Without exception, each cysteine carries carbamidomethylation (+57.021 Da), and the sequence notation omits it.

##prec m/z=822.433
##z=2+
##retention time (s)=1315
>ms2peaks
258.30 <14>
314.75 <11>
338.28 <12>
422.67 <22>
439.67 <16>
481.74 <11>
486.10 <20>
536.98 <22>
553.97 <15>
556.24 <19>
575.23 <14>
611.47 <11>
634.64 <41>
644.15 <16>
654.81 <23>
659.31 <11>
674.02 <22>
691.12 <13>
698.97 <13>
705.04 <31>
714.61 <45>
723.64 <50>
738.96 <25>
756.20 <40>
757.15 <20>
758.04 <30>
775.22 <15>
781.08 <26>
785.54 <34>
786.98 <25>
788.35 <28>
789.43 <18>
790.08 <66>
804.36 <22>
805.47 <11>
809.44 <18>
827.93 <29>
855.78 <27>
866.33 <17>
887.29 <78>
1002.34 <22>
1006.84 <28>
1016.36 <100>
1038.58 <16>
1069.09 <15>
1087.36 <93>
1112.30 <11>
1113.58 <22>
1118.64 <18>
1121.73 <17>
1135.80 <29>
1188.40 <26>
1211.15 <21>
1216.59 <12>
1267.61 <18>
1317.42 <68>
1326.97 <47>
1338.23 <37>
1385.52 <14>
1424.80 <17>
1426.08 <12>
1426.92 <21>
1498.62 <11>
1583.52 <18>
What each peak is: 788.35 is y7, 887.29 is y8, 1016.36 is y9, 1087.36 is y10, 1188.40 is y11, 1317.42 is y12, 659.31 is y12++, 723.64 is y13++, 789.43 is y7 M+1
Candidates:
1) VVQETAEVQEDVVAK (confident)
Theoretical neutral mass: 1642.8414 Da; Matched intensity: 28%; Bonds covered: 7 of 14; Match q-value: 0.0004; Precursor neutral mass: 1642.851 Da; Order not shown by the fragments: Q9-K15

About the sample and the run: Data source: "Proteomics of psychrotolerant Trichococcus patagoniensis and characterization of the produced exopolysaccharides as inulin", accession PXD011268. The biological source of the sample is Trichococcus patagoniensis. Enzymatic digestion was performed using trypsin. MS2 spectra: CID, acquired on LTQ Orbitrap. MS2 resolution: low (0.5 m/z tolerance).